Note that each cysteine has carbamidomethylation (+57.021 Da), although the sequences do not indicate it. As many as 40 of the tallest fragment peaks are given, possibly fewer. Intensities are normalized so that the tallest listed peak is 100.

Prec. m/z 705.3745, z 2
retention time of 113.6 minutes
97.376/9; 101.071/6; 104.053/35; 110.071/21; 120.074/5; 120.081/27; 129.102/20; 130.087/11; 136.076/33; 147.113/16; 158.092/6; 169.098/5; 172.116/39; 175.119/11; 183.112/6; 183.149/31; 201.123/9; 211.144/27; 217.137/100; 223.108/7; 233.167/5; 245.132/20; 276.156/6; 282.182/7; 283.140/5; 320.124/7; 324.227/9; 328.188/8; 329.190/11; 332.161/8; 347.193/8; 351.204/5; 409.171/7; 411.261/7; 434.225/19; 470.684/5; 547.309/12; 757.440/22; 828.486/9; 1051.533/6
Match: MLSSYAPIISAEK (0.99)
Modified residues: none; Chemical formula: C63H104N14O20S; Theoretical neutral mass: 1408.7272 Da; Error: +5.1 ppm; Bond coverage: 9 of 12; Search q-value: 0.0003; Specificity: one end was not made by the enzyme; Residues the ladder does not order: M1-L2, S4-Y5, P7-I8
Fragment ions: [(104.053, "immonium M"), (129.102, "y1-18"), (130.087, "y1-17"), (136.076, "immonium Y"), (147.113, "y1"), (169.098, "int(AP)"), (183.112, "int(LS-18)"), (183.149, "int(PI-28)"), (201.123, "int(LS)"), (211.144, "int(PI)"), (217.137, "a2"), (245.132, "b2"), (276.156, "y2"), (282.182, "int(API)"), (324.227, "int(PII)"), (332.161, "b3"), (347.193, "y3"), (409.171, "int(SSYA)"), (411.261, "int(PIIS)"), (434.225, "y4"), (547.309, "y5"), (757.440, "y7"), (828.486, "y8")]

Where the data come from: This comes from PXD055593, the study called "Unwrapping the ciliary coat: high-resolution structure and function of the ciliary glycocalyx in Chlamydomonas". This one is from Chlamydomonas reinhardtii. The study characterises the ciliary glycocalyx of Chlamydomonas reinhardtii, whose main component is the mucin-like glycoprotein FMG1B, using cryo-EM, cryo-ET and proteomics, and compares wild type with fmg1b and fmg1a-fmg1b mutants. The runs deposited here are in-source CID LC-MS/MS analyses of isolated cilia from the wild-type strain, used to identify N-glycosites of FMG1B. Recorded for this sample: strain: M32; genotype: wild type; material: isolated cilia. Protein digestion was performed with trypsin. Instrument: Q Exactive HF (fragmentation by HCD).